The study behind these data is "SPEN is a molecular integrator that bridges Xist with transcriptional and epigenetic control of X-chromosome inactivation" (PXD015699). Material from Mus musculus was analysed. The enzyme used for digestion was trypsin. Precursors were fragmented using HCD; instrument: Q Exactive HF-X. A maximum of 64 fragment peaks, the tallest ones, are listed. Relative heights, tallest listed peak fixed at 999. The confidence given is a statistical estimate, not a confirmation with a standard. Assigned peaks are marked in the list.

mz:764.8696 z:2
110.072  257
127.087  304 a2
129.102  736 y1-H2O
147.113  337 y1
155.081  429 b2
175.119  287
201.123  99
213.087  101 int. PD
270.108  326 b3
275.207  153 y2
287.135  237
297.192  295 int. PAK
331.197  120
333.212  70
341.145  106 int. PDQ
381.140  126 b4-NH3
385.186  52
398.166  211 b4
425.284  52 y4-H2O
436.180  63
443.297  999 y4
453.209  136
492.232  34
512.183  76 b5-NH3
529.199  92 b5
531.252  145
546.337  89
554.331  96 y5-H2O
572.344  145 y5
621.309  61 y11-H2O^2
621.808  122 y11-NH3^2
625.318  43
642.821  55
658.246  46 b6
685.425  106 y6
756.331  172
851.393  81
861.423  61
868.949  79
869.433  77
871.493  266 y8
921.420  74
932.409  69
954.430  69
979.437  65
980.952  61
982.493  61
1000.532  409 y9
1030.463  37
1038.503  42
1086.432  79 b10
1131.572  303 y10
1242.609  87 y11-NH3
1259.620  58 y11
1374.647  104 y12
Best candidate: GPDQMEDALEPAKK, 99%
Modifications: none
Molecular formula: C64H105N17O24S
Calculated monoisotopic mass: 1527.7239 Da
Precursor mass error: +0.5 ppm
Observed mass: 1527.725 Da